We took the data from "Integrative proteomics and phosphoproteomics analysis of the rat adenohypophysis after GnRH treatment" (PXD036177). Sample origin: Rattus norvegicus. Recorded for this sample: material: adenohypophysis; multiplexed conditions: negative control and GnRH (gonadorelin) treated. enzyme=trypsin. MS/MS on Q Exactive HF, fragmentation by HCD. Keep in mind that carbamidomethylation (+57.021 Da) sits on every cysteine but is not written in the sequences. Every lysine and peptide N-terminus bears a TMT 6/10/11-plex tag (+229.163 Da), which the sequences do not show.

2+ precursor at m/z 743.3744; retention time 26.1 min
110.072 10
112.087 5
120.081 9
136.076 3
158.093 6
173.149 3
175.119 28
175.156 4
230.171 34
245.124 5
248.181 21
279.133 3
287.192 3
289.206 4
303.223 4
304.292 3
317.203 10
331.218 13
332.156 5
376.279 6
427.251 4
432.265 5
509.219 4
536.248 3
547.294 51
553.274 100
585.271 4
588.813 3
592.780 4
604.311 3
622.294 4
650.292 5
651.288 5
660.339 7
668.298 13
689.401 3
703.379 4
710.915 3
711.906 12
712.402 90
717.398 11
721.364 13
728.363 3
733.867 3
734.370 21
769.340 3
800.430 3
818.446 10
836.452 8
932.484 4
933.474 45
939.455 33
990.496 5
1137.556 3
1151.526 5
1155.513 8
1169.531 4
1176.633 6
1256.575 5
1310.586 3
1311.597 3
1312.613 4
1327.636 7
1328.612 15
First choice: TTDGLTN(+0.98)GFSSR [almost certain, 99%]
Mods: deamidation on N7; Protein match: Pleckstrin homology domain containing A6 (Plekha6, A0A8I6AI30); Location: 914-925; Organism: Rattus norvegicus; Neutral mass: 1484.734 Da
Fragment matches:
112.087 → immonium R-NH3
120.081 → immonium F
158.093 → y1-NH3
175.119 → y1
230.171 → intact tag
245.124 → y2-NH3
303.223 → a1
331.218 → b1
332.156 → y3-NH3
432.265 → b2
536.248 → y5-NH3
547.294 → b3
553.274 → y5
604.311 → b4
650.292 → y6-H2O
668.298 → y6
689.401 → a5
717.398 → b5
734.370 → precursor-H2O^2
800.430 → b6-H2O
818.446 → b6
933.474 → b7
939.455 → y9
990.496 → b8
1137.556 → b9